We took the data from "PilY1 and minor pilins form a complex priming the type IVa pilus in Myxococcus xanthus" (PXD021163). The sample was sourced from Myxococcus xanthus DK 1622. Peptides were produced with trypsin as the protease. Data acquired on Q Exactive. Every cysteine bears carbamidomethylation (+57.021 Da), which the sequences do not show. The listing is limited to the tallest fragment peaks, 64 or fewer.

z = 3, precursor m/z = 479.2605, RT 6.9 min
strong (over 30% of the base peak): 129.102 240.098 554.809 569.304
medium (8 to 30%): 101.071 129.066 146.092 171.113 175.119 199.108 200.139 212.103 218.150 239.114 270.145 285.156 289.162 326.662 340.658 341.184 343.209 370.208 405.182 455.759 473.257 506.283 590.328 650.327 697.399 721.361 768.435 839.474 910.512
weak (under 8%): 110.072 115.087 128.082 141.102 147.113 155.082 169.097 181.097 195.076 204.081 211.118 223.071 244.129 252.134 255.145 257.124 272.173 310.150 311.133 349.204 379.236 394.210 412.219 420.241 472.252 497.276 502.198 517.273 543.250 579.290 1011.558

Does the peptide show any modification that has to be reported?
None to report.

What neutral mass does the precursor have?
In daltons, 1434.760, from (m/z − 1.00728) × 3.

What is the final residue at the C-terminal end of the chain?
Arginine (R)

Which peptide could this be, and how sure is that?
  QQAPTAAAKPEAPR [99%]

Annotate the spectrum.
101.071 a1 | 141.102 int. AP-CO | 169.097 int. AP | 171.113 int. PT-CO | 175.119 y1 | 181.097 int. PT-H2O | 199.108 int. PT | 200.139 int. AK | 239.114 b2-H2O | 240.098 b2-NH3 | 244.129 int. TAA | 252.134 int. APT-H2O | 255.145 y2-NH3 | 257.124 b2 | 270.145 int. APT | 272.173 y2 | 285.156 y5²⁺ | 310.150 b3-H2O | 311.133 b3-NH3 | 341.184 int. APTA | 343.209 y3 | 349.204 y6²⁺ | 370.208 y11³⁺ | 412.219 int. PTAAA | 420.241 y8²⁺ | 455.759 y9²⁺ | 472.252 y4 | 473.257 prec-H2O³⁺ | 497.276 y10-H2O²⁺ | 506.283 y10²⁺ | 554.809 y11²⁺ | 569.304 y5 | 579.290 b6-H2O | 590.328 y12²⁺ | 650.327 b7-H2O | 697.399 y6 | 721.361 b8-H2O | 768.435 y7 | 839.474 y8 | 910.512 y9 | 1011.558 y10